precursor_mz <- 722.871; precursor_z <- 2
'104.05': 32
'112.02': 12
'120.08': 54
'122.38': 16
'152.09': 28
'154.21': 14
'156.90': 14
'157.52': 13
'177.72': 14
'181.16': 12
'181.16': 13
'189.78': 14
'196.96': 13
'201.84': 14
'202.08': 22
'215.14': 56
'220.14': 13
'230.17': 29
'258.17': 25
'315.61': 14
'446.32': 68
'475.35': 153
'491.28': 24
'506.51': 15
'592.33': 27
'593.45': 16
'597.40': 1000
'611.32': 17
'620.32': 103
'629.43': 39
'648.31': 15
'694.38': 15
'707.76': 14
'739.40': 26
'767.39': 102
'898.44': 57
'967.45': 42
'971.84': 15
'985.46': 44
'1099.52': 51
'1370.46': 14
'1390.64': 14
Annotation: 620.32 b3; 767.39 b4; 898.44 b5; 215.14 y2-H2O; 120.08 imm. F; 1099.52 b7; 985.46 b6; 967.45 b6-H2O; 104.05 imm. M; 230.17 cleaved tag; 592.33 a3; 739.40 a4; 491.28 b2
Matches: {"[TMT6plex]-FNEFMSNILT": "99%"}
Elemental formula: C63[13C]4H102N13[15N]O19S
Share of listed intensity explained: 28%
Backbone bonds with an ion: 6 of 9
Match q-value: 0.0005

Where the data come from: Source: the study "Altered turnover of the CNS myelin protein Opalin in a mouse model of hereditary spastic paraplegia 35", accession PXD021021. The sample is from Mus musculus. Enzyme used for proteolysis: trypsin. The instrument was LTQ Orbitrap Velos. Fragment m/z values are singly charged equivalents where a charge could be assigned, and as recorded otherwise.